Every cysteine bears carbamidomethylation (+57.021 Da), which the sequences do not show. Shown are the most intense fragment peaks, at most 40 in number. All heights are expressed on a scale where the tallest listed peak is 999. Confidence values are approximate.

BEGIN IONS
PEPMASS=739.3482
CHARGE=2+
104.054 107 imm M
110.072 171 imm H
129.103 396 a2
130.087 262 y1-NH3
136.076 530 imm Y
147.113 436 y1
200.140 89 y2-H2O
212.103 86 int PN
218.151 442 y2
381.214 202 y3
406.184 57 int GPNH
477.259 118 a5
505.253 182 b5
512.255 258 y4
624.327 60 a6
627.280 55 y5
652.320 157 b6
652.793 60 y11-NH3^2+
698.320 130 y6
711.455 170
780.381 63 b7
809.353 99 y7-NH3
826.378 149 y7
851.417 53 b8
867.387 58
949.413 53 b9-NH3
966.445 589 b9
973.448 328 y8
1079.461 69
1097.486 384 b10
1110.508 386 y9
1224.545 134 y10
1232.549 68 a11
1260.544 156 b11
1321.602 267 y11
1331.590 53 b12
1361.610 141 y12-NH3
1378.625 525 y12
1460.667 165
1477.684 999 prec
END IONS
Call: VGPNHFQADMYAK
Match confidence: 99%
Chemical formula: C66H96N18O19S
Precursor mass error: -0.1 ppm
Explained intensity: 95%
Bond coverage: 12 of 12
Source protein: LPXTG cell wall anchor domain-containing protein (SRIMR7_12775, A0ABY3YY98)
Residues: 109-121
Species: Streptomyces rimosus
Order not shown by the fragments: none

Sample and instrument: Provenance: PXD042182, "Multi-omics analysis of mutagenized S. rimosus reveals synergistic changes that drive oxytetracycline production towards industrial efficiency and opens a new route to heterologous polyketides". The material is from Streptomyces rimosus subsp. rimosus. Conditions of this sample: material: cells. Digestion of the proteins employed trypsin. Instrument: Q Exactive HF. Peaks come from MaxQuant's processed lists, in which most multiply charged fragments are given as 1+.